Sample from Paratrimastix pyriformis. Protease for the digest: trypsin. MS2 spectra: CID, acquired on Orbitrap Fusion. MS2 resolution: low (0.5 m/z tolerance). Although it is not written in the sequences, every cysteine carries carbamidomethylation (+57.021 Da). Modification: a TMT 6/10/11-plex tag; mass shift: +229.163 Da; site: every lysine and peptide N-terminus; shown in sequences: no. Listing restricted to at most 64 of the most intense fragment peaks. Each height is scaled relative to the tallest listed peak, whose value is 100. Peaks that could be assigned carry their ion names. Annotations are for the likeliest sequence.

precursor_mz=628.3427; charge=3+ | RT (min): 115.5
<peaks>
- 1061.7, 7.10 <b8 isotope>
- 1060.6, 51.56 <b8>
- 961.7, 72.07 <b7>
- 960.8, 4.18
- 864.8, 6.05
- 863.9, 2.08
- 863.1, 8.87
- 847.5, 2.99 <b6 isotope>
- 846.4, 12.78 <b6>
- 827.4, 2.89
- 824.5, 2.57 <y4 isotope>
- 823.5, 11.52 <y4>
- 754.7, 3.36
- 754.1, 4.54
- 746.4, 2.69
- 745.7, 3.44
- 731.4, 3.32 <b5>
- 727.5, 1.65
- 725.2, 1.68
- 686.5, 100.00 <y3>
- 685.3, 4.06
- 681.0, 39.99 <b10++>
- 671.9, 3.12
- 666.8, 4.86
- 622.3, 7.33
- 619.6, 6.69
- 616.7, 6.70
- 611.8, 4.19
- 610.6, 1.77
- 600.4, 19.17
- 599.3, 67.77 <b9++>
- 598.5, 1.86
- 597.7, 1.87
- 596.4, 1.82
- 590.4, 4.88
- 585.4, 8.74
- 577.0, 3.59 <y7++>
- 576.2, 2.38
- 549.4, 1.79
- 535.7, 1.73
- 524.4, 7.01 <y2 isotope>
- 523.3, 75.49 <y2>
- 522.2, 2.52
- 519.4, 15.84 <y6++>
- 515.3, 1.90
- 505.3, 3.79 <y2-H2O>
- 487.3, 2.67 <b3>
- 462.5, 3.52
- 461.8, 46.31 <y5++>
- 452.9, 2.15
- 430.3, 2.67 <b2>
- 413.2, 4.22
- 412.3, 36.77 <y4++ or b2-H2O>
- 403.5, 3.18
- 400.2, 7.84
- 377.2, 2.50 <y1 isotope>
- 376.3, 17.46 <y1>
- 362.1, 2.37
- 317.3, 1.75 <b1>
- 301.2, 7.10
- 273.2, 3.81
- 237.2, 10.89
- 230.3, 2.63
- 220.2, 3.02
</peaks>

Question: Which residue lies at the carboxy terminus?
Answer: Lysine, symbol K.

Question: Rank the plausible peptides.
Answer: SLGIMDDVHYFK
How sure: secure

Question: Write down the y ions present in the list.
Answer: y1, y2, y3, y4, y5, y6 and y7.

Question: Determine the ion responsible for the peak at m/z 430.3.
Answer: Ion: b2. m/z: 430.3. Corresponds to the first 2 residues (SL), charge 1+.

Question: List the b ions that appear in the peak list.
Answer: b1, b2, b3, b5, b6, b7, b8, b9 and b10.